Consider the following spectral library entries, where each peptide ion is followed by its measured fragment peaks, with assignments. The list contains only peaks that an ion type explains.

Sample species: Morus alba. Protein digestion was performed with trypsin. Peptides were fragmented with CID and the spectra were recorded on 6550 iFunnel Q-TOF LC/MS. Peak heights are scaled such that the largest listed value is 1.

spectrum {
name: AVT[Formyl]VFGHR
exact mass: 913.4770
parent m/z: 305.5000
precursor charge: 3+
m/z | Rel. Int. | annotation
72.080 | 0.47 | immonium V
120.081 | 0.21 | immonium F
143.118 | 0.87 | a2
171.111 | 0.34 | b2
175.117 | 0.07 | y1
201.124 | 0.07 | internal-VT[Formyl]-CO
211.110 | 0.12 | internal-VT[Formyl]-H2O
229.116 | 0.06 | internal-VT[Formyl]
258.639 | 0.13 | y4^2
295.147 | 0.05 | y2-NH3
300.157 | 0.02 | b3
308.176 | 0.09 | y5^2
312.172 | 0.05 | y2
363.689 | 1.00 | y6-H2O^2
369.195 | 0.21 | y3
372.692 | 0.13 | y6^2
381.213 | 0.04 | b4-H2O
422.228 | 0.17 | y7^2
516.268 | 0.28 | y4
615.347 | 0.04 | y5
744.374 | 0.03 | y6
}
Chance of being right: 90%

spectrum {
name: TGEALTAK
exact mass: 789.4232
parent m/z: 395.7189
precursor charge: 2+
m/z | Rel. Int. | annotation
74.059 | 0.59 | a1
84.081 | 0.08 | immonium K-NH3
86.097 | 0.26 | immonium L/I
147.112 | 0.21 | y1
159.075 | 0.19 | b2
319.201 | 0.13 | y3
359.151 | 0.21 | b4
387.205 | 1.00 | precursor-NH3^2
432.286 | 0.10 | y4
503.321 | 0.14 | y5
632.358 | 0.24 | y6
644.322 | 0.06 | b7
689.385 | 0.14 | y7
}
Chance of being right: 98%